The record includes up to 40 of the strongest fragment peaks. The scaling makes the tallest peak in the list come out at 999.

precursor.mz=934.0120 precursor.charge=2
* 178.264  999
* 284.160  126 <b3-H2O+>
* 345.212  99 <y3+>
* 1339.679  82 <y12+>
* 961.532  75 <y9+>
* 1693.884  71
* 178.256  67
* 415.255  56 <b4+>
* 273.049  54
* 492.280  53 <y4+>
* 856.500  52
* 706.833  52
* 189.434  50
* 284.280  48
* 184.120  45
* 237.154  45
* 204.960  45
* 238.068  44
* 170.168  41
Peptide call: STLLLYQSPTTGLFPTK, probable, 90%
Modifications: none | Monoisotopic mass: 1866.0139 Da | Intensity explained: 23% | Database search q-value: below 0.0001 | Protein: Phosphorylase b kinase regulatory subunit (PHKB, A0A2I3LIY6) | Residues the ladder does not order: S1-L4, Y6-S8, P9-L13, P15-K17

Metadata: Conditions of this sample: organism: Papio (baboon). Digest: trypsin. Fragmentation by HCD; spectra measured on Orbitrap Fusion Lumos.